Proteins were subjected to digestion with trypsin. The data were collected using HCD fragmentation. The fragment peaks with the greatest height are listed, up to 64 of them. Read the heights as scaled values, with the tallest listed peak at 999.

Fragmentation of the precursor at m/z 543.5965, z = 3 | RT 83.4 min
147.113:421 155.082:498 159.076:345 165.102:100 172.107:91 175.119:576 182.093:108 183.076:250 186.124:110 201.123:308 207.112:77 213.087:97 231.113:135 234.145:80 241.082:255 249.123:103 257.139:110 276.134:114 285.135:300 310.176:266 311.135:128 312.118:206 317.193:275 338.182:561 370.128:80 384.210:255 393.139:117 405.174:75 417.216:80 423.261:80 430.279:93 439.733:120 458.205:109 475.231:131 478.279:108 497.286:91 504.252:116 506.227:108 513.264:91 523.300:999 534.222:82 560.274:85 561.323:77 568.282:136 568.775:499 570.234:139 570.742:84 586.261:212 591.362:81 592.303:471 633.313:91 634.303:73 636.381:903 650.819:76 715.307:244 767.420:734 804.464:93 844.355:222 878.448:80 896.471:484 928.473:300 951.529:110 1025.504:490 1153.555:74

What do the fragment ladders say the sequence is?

Neutral precursor mass: 1627.768 Da, from m/z 543.5965 at charge 3+.

Stepping through the y ions from the C-terminus, beginning from water plus a proton (19.018):
y1 175.119: +156.101 = R
y2 338.182: +163.063 = Y
y3 523.300: +185.118 = K(+57.02)
y4 636.381: +113.081 = L/I
y5 767.420: +131.039 = M
y6 896.471: +129.051 = E
y7 1025.504: +129.033 = E
y8 1153.555: +128.051 = Q
Last y -> MH+ (whole peptide): 475.22 = an unresolved gap

Combined: {475.22}QEEMLK[Carbamidomethyl]YR. These steps give only the mass of each gap. I and L are not distinguished.

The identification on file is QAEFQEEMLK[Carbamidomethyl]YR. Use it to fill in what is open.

QAEF weighs 475.207, for the gap of 475.22.
Peptide mass: 1627.766 Da (calculated).

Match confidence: probable
Ions assigned: y3 = 523.30, y4 = 636.38, y5 = 767.42, y1 = 175.12, y2 = 338.18, y8-NH3++ = 568.78, y7 = 1025.50, y6 = 896.47, y4-NH3++ = 310.18, y5++ = 384.21, b2-NH3 = 183.08, b6-H2O = 715.31, b7-H2O = 844.36, b5-H2O = 586.26, b3-NH3 = 312.12, y8-H2O++ = 568.28, b3-H2O = 311.14, y6-H2O++ = 439.73, y7-H2O++ = 504.25, int(FQ) = 276.13, b4-H2O = 458.21, b2-H2O = 182.09, y7++ = 513.26, a2 = 172.11, int(EFQE) = 534.22, y6-H2O = 878.45, y9++ = 650.82, int(EFQ) = 405.17, y8 = 1153.56